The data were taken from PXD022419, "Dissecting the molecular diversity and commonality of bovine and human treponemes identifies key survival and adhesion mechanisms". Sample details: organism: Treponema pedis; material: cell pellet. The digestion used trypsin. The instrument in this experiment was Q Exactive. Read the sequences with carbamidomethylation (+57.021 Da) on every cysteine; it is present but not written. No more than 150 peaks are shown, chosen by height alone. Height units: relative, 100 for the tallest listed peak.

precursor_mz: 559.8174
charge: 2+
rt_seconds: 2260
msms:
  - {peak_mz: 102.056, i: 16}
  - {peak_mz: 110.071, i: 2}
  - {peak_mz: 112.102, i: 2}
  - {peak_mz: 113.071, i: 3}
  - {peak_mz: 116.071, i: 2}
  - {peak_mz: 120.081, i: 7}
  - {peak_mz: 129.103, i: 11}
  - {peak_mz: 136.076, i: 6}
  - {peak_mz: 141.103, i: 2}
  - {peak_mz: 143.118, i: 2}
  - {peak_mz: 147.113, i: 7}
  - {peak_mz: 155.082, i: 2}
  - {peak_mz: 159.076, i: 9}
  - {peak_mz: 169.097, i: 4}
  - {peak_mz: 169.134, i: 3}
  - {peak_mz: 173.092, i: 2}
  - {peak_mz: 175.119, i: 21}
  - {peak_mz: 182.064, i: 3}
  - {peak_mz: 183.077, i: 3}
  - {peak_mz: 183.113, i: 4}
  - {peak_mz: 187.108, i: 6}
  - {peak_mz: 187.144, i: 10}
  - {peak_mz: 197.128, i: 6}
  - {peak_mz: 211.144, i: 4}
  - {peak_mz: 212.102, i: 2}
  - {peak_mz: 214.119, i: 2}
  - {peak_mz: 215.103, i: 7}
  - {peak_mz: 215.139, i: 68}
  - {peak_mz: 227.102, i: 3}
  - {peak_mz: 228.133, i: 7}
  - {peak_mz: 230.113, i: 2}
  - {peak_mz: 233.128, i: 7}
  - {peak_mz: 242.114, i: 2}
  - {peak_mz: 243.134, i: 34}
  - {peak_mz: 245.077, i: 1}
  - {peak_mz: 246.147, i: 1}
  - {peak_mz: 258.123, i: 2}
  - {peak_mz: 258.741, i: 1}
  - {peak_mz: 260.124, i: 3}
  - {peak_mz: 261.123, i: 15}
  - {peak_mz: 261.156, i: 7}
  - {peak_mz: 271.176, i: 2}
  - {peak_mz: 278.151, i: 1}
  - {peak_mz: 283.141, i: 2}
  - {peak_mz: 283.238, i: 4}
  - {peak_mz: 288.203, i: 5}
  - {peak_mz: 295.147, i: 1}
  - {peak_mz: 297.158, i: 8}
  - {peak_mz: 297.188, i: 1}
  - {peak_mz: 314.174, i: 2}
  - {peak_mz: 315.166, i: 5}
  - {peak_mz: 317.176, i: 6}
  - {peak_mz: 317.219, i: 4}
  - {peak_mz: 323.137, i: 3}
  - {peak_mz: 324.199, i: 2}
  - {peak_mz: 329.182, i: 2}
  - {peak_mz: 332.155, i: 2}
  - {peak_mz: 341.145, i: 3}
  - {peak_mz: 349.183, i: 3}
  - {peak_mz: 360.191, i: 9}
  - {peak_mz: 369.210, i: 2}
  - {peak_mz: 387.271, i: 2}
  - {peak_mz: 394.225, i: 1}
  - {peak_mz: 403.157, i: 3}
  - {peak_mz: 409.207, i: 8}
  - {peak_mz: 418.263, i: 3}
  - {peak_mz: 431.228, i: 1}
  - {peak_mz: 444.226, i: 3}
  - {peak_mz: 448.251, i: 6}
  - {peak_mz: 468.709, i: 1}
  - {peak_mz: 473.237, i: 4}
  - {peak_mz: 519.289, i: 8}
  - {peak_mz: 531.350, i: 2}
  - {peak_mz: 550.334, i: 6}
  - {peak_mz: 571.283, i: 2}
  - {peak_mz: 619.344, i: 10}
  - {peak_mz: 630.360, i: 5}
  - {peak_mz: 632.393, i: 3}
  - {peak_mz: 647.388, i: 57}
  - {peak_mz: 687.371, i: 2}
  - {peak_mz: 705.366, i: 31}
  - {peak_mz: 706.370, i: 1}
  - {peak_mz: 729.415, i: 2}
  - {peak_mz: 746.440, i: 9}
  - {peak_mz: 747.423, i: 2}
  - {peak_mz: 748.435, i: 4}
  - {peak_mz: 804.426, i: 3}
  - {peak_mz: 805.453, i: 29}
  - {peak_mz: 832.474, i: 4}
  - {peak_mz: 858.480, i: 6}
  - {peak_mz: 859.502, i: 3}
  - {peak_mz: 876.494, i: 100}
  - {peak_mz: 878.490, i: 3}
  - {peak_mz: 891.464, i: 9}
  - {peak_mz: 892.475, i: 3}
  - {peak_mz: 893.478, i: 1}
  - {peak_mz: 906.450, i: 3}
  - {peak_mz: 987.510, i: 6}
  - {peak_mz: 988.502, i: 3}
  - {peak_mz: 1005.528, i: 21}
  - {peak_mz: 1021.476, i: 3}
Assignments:
175.119: y1 +R
288.203: y2 +I
387.271: y3 +V
550.334: y4 +Y
647.388: y5 +P
324.199: y5++
748.435: y6 +T
805.453: y7 +G
876.494: y8 +A
1005.528: y9 +E
243.134: b2 +LE
314.174: b3 +A
271.176: y2-NH3
630.360: y5-NH3
394.225: y7-H2O++
858.480: y8-H2O
215.139: a2
159.076: internal GT
212.102: internal AGT-H2O
230.113: internal AGT
233.128: internal PY-CO
261.123: internal PY
360.191: internal PYV
102.056: imm E
136.076: imm Y
First choice: LEAGTPYVIR (very strong)
Modified residues: none; Molecular formula: C51H83N13O15; Calculated mass: 1117.6132 Da; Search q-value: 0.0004; From protein: Glutamate--tRNA ligase (gltX, S5ZYS3); Precursor neutral mass: 1117.620 Da